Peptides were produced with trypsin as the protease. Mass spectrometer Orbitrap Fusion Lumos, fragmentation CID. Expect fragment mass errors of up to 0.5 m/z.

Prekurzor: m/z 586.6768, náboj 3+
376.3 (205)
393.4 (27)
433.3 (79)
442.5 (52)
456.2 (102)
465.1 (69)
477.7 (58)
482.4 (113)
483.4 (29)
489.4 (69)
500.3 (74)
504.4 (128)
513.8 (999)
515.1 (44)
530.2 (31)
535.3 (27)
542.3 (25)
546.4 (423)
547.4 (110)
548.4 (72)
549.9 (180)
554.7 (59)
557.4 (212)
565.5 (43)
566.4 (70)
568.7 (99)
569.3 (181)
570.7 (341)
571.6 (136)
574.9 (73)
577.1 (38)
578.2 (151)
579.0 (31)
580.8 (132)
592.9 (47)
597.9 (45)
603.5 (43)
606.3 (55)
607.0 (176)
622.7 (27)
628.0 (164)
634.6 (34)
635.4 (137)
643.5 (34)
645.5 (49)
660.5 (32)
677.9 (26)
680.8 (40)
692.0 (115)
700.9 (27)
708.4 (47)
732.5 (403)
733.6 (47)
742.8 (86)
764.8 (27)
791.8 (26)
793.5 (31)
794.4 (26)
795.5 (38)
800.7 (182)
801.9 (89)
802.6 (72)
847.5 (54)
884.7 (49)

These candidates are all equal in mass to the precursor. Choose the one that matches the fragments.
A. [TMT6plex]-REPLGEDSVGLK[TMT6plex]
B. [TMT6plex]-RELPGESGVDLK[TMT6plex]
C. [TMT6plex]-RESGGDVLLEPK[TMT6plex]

Pick A, [TMT6plex]-REPLGEDSVGLK[TMT6plex].

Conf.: 99%
Fragment ions: y1 at 376.3 | y2 at 489.4 | y3 at 546.4 | y4 at 645.5 | y5 at 732.5 | y6 at 847.5 | b6(2+) at 456.2 | b7(2+) at 513.8 | b8(2+) at 557.4 | b9(2+) at 607.0 | b10(2+) at 635.4 | b11(2+) at 692.0 | p-H2O(3+) at 580.8 | y3 13C at 547.4 | y5 13C at 733.6